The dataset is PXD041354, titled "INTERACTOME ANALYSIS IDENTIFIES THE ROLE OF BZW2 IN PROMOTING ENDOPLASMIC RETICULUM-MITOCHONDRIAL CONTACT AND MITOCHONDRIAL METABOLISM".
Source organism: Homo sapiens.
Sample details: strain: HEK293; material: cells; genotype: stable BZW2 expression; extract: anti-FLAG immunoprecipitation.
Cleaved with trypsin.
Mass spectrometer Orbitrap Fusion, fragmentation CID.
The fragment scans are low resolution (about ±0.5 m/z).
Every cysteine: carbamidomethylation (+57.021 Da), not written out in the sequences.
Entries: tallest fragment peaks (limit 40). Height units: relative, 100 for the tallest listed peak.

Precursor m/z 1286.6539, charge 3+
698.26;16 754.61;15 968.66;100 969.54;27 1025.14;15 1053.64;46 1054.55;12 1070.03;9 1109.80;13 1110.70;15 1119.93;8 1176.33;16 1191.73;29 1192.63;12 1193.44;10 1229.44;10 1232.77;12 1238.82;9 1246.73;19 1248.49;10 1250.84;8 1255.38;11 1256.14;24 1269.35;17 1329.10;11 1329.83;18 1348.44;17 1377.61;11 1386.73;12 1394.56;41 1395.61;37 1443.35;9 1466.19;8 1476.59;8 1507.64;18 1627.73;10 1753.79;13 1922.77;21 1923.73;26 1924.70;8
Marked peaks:
698.26 → y6
1394.56 → y12
1507.64 → y13 +L
968.66 → y17^2+
1025.14 → y18^2+ +L
1053.64 → y19^2+ +G
1109.80 → y20^2+ +L
1191.73 → y21^2+ +Y
1256.14 → y23^2+ +GA
1329.10 → y24^2+ +F
1627.73 → y29^2+
1348.44 → b12
1476.59 → b14 +GA
1922.77 → b18
1119.93 → b21^2+ +PAF
1176.33 → b22^2+ +L
1232.77 → b23^2+ +L
1246.73 → y23-18^2+
1395.61 → y12 isotope
1923.73 → b18 isotope
What it could be:
1) NSEAAMLQELNFGAYLGLPAFLLPLNQEDNTNLAR[Label:13C(6)15N(4)]: fairly confident
Modified residues: a heavy SILAC label on R35
Elemental formula: C165[13C]6H267N41[15N]4O54S
Cleavages seen: 12 of 34
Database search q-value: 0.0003
Protein match: Protein arginine N-methyltransferase 5 (PRMT5, O14744)
Organism: Homo sapiens
Residues the ladder does not order: N1-M6, L7-N11, G13-A14, P19-F21, P24-D29, N30-R35